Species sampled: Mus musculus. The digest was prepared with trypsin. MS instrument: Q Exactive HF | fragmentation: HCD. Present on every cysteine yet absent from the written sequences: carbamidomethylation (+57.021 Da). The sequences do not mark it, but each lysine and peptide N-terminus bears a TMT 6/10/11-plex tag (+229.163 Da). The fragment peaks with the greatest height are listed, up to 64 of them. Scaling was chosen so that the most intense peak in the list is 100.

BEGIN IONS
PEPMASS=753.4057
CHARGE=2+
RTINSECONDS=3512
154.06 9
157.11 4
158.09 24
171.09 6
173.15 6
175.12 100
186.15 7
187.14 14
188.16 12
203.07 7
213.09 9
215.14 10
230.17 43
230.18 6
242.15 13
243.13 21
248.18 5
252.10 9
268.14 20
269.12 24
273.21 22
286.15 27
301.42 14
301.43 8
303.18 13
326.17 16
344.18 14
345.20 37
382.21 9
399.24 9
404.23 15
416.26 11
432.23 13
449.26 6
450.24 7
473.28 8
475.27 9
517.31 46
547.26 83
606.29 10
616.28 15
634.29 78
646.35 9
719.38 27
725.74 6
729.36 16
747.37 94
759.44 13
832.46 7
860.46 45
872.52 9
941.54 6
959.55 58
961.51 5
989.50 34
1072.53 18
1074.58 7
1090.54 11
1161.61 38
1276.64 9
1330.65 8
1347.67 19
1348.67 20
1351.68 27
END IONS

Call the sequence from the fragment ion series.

The 2+ precursor at m/z 753.4057 corresponds to a neutral mass of 1504.797 Da.

With water plus a proton (19.018) as the starting point, the y ladder from the C-terminus reads:
y1 175.12: +156.10 = R
y2 303.18: +128.06 = Q
y3 416.26: +113.08 = L/I
y4 517.31: +101.05 = T
y5 646.35: +129.04 = E
y6 759.44: +113.09 = L/I
y7 872.52: +113.08 = L/I
y8 959.55: +87.03 = S
y9 1074.58: +115.03 = D
y10 1161.61: +87.03 = S
Gap from the last y ion to MH+: 344.19 = D with the terminal +229.16

b series, reading in from the N-terminus, initial value a proton (1.007):
b1 345.20: +344.19 = D with the terminal +229.16
b2 432.23: +87.03 = S
b3 547.26: +115.03 = D
b4 634.29: +87.03 = S
b5 747.37: +113.08 = L/I
b6 860.46: +113.09 = L/I
b7 989.50: +129.04 = E
b8 1090.54: +101.04 = T
From the final b ion to the whole peptide (MH+ minus water): 397.25 = a gap of unknown composition

The peptide in the match is DSDSILETLQR, at 1504.794 Da by calculation. The ladders do not distinguish L from I.

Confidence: very high, 99%
Peaks accounted for: y1 +R (175.12); y2 +Q (303.18); y3 +L (416.26); y4 +T (517.31); y5 +E (646.35); y6 +L (759.44); y7 +I (872.52); y8 +S (959.55); y9 +D (1074.58); y10 +S (1161.61); b1 +D (345.20); b2 +S (432.23); b3 +D (547.26); b4 +S (634.29); b5 +I (747.37); b6 +L (860.46); b7 +E (989.50); b8 +T (1090.54); y1-H2O (157.11); y1-NH3 (158.09); y2-NH3 (286.15); y3-NH3 (399.24); y8-H2O (941.54); b4-H2O (616.28); b5-H2O (729.36); b8-H2O (1072.53); a2 (404.23); a4 (606.29); a5 (719.38); a6 (832.46); a7 (961.51); internal-TL-CO (187.14); internal-SD (203.07); internal-TL (215.14); internal-LQ (242.15); internal-LE (243.13); internal-LET-H2O (326.17); internal-LET (344.18); intact tag (230.17)